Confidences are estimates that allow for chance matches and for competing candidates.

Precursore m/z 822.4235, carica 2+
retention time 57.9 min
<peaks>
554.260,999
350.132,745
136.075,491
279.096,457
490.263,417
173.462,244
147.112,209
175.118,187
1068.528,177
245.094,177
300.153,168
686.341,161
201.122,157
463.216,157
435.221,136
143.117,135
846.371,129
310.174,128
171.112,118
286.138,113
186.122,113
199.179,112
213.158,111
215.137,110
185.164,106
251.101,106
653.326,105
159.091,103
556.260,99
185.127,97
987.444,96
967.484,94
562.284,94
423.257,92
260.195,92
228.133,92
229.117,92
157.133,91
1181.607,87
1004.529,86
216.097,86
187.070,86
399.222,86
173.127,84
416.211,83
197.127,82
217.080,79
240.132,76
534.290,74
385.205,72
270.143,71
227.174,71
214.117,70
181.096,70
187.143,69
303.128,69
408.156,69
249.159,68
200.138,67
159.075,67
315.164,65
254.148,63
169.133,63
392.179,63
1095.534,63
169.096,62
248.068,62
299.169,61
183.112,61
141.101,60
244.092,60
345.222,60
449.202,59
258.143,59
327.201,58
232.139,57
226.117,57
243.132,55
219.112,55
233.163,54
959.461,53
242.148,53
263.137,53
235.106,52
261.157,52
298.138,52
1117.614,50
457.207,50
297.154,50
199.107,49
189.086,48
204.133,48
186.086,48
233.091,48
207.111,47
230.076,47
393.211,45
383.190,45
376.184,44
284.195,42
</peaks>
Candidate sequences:
- YDALITSNLVPM(ox)YK	near certain, 99%
PTMs: oxidation on M12; Precursor mass error: +2.9 ppm; Bond coverage: 10 of 13; Order taken from the database: Y1-D2, S7-L9
Assignments: 147.112 y1, 310.174 y2, 457.207 y3, 554.260 y4, 653.326 y5, 967.484 y8, 1068.528 y9, 1181.607 y10, 279.096 b2, 350.132 b3, 463.216 b4, 393.211 y3-CH4SO, 490.263 y4-CH4SO, 1004.529 y9-CH4SO, 1117.614 y10-CH4SO, 251.101 a2, 435.221 a4, 297.154 SNL-H2O internal, 300.153 DAL internal, 303.128 TSN internal, 315.164 SNL internal, 327.201 NLV internal, 408.156 PM(ox)Y internal, 416.211 ITSN internal, 136.075 immonium Y

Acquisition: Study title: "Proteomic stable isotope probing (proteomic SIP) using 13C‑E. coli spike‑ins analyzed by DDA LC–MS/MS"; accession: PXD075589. Experimental condition: organism: mouse gut microbiome with Escherichia coli spike-in; material: feces peptides spiked with E. coli peptides; treatment: 13C-labeled E. coli peptide spike-in; dose: 50 atom% 13C. Proteolysis was carried out with trypsin. Fragmentation was carried out by HCD, with Orbitrap Fusion as the instrument.